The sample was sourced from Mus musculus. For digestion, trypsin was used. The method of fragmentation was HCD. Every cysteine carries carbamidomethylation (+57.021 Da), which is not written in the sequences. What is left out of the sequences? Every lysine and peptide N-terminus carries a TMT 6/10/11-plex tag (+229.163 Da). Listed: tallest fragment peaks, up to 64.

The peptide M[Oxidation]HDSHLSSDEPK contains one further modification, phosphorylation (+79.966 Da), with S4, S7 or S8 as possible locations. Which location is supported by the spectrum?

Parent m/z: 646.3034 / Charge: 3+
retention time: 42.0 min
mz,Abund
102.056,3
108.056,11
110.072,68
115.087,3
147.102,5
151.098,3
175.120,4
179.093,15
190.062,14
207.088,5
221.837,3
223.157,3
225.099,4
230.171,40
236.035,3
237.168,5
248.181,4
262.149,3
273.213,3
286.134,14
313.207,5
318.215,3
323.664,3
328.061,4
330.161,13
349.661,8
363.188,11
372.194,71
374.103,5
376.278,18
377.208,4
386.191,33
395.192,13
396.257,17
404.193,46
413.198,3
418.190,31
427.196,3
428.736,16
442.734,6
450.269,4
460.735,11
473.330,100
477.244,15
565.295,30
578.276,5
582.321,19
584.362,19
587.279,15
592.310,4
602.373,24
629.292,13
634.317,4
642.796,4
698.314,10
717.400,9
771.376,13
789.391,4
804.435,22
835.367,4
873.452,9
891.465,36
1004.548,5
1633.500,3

The assignment to S4 agrees with y6+ at 891.465 and y7+ at 1004.548, while the assignment to S7 does not. Putting the modification on S4 matches y5+ at 804.435, y6+ at 891.465 and y7+ at 1004.548; putting it on S8 does not. The modification resides on S4; written in full, M[Oxidation]HDS[Phospho]HLSSDEPK.

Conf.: confident, 99%
Interpreted peaks: {"imm. E": 102.056, "imm. H": 110.072, "tag ion": 230.171, "y2++": 237.168, "b4-H3PO4++": 349.661, "y1+": 376.278, "b1+": 377.208, "b5-H3PO4++": 418.190, "b2-CH4SO+": 450.269, "y2+": 473.330, "b3-CH4SO+": 565.295, "y3-H2O+": 584.362, "y3+": 602.373, "b3+": 629.292, "b4-H3PO4+": 698.314, "y4+": 717.400, "y5+": 804.435, "b5-H3PO4+": 835.367, "y6-H2O+": 873.452, "y6+": 891.465, "y7+": 1004.548}